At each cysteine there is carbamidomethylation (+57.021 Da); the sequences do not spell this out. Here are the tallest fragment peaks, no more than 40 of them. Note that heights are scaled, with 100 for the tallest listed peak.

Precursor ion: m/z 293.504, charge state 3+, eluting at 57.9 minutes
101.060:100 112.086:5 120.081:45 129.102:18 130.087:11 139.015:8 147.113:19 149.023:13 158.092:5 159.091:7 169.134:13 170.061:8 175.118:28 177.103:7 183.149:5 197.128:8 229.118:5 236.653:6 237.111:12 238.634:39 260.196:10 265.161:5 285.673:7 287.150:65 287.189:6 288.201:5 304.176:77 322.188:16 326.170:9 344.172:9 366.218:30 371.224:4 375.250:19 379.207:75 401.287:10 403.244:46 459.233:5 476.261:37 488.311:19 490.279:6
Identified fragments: 175.118 (y1), 322.188 (y2), 379.207 (y3), 476.261 (y4), 238.634 (y4++), 366.218 (y6++), 304.176 (b2), 403.244 (b3), 158.092 (y1-NH3), 459.233 (y4-NH3), 287.150 (b2-NH3), 375.250 (a3), 169.134 (VP-CO internal), 197.128 (VP internal), 112.086 (immonium R-NH3), 120.081 (immonium F)
Peptide call: FRVPGFR, probability 99%
Modified residues: none | Chemical formula: C42H63N13O8 | Explained intensity: 63% | Bond coverage: 6 of 6 | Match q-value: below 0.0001 | Precursor neutral mass: 877.490 Da

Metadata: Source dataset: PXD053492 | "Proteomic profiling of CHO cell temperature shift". The sample material stems from Cricetulus griseus. Conditions of this sample: strain: CHO-K1 (monoclonal antibody producing); material: cells; medium: SFM-II; treatment: temperature shift to 31 °C. Cleaved with trypsin. Fragmentation was carried out by HCD, with Orbitrap Eclipse as the instrument.